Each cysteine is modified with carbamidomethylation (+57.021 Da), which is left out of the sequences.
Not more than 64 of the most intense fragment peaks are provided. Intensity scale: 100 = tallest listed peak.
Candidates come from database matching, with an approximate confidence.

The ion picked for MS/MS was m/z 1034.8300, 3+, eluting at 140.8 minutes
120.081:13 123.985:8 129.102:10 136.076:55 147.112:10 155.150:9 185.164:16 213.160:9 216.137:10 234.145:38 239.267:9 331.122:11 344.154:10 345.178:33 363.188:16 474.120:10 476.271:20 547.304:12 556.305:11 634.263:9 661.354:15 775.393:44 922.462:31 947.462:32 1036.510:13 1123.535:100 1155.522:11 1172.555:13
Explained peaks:
147.112 → y1
234.145 → y2
363.188 → y3
476.271 → y4
547.304 → y5
661.354 → y6
775.393 → y7
922.462 → y8
1036.510 → y9
1123.535 → y10
213.160 → b2
556.305 → b5
947.462 → b8
1172.555 → b11
129.102 → y1-18
216.137 → y2-18
345.178 → y3-18
1155.522 → b11-17
185.164 → a2
331.122 → internal-SEN
344.154 → internal-TNQ
120.081 → imm(F)
136.076 → imm(Y)
Call: VITNQYNNPAGLYSSENISNFNNALESK via the M+1 peak (85%); VITNQYNNPAGLYSSEN[Deamidated]ISNFNNALESK (5%)
Either deamidation, or the instrument picked a heavier isotope.
Elemental formula: C134H205N37O48; Calculated monoisotopic mass: 3100.4738 Da; Cleavages seen: 14 of 27; Source protein: PDZ and LIM domain protein 1 (PDLIM1, O00151); Residues: 139-166

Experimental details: Sample source (organism): Homo sapiens. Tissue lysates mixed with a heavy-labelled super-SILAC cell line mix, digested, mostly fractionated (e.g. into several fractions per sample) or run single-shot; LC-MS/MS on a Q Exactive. enzyme=trypsin. How were the ions fragmented? By HCD.